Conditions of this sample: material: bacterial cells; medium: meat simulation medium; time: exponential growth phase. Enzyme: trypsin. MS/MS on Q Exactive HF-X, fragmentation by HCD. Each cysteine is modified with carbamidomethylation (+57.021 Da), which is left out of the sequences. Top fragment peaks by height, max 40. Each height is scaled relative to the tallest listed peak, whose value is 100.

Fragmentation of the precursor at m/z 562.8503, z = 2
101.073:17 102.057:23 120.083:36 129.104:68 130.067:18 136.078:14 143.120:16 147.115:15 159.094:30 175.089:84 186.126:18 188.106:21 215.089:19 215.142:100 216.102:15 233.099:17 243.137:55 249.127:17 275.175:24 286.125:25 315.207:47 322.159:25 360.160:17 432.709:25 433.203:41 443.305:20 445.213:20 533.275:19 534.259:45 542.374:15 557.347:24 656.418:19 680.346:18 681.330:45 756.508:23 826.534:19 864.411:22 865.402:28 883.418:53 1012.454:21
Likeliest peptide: AVQGLVIAPTR, 0.60
Measured neutral mass: 1123.686 Da
Labelled peaks: 557.347: y5; 656.418: y6; 143.120: a2